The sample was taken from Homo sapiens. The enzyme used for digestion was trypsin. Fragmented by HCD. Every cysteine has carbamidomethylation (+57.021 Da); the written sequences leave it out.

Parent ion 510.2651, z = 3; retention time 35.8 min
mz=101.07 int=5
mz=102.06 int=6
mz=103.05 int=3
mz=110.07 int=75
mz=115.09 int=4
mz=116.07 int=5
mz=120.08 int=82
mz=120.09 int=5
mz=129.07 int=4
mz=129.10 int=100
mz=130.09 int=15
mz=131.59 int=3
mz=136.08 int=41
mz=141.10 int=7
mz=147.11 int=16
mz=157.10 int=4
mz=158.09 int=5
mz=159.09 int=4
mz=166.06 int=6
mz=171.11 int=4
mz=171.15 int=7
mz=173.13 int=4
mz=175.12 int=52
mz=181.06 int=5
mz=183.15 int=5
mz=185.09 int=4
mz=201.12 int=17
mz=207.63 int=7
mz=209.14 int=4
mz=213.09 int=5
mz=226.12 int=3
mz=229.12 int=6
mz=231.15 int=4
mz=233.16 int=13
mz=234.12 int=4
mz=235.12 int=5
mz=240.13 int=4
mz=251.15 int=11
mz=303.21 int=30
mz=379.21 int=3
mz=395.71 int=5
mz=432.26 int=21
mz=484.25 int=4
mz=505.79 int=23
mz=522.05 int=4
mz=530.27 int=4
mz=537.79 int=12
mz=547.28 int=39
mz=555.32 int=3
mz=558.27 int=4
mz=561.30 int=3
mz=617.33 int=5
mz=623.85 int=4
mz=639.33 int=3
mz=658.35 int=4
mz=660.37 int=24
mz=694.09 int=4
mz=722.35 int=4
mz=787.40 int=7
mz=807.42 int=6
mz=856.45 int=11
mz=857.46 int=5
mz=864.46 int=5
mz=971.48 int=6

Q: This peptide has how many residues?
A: 12 amino acid residues.

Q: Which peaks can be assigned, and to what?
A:
y1 +R: 175.12
y2 +K: 303.21
y3 +E: 432.26
y4 +D: 547.28
y5 +I: 660.37
y7 +GF: 864.46
b6: 722.35
y1-NH3: 158.09
y3-H2O++: 207.63
y6-NH3++: 395.71
b6-CH4SO: 658.35
Imm-E: 102.06
Imm-F: 120.08

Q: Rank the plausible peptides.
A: KFIEM(ox)GFIDEKR
Match confidence: 99%
Runners-up: none close